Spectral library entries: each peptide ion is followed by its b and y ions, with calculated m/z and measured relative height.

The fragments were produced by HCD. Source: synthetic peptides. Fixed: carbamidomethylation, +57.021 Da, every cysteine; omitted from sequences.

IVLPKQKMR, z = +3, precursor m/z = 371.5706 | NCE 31
175.119: 15 y1;
213.160: 12 b2;
306.159: 2 y2;
345.708: 12 y5(2+);
394.234: 100 y6(2+);
434.254: 7 y3;
450.776: 31 y7(2+);
500.310: 9 y8(2+);
562.313: 23 y4;
690.408: 14 y5;
787.461: 25 y6

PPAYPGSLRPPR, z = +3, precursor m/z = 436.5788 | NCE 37
175.119: 14 y1;
195.113: 3 b2;
266.150: 3 b3;
272.172: 4 y2;
363.224: 2 y6(2+);
369.224: 24 y3;
391.735: 3 y7(2+);
429.213: 4 b4;
440.262: 100 y8(2+);
521.793: 47 y9(2+);
525.326: 1 y4;
557.312: 54 y10(2+);
605.838: 47 y11(2+);
725.442: 2 y6;
782.463: 4 y7;
879.516: 24 y8;
1042.579: 2 y9;
1113.616: 2 y10

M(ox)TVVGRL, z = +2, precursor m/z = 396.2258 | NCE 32
132.102: 4 y1;
222.650: 2 y4(2+);
249.090: 15 b2;
272.184: 4 y5(2+);
288.203: 3 y2;
330.679: 1 b6(2+);
345.224: 47 y3;
348.159: 5 b3;
444.293: 100 y4;
543.361: 60 y5;
644.409: 18 y6

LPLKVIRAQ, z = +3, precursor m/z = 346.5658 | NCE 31
147.076: 3 y1;
211.144: 19 b2;
218.114: 4 y2;
357.735: 18 y6(2+);
374.215: 13 y3;
414.277: 6 y7(2+);
462.803: 11 y8(2+);
487.299: 57 y4;
586.367: 88 y5;
714.462: 100 y6;
827.546: 32 y7

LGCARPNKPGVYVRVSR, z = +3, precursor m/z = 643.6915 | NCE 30
175.119: 25 y1;
516.801: 50 y9(2+);
558.282: 25 b5;
686.396: 100 y12(2+);
877.978: 12 b16(2+);
897.472: 38 b8